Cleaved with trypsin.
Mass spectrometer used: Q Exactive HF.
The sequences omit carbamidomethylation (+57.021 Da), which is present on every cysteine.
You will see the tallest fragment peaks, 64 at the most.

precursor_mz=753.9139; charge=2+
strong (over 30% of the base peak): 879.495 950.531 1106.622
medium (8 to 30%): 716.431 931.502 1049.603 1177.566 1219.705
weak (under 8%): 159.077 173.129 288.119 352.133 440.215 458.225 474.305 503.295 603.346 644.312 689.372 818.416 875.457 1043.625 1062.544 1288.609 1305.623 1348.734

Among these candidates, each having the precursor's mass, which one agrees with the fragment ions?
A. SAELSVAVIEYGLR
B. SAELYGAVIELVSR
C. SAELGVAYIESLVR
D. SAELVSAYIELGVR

Option C. Matches among the b and y ions: 5 for A, 8 for B, 11 for C and 5 for D.

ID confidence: 0.99
Peaks accounted for: b2 (159.08), b3 (288.12), b5-H2O (440.22), b5 (458.23), y4 (474.31), y5 (603.35), y6 (716.43), y7 (879.50), y8 (950.53), y9 (1049.60), y10 (1106.62), y11 (1219.71)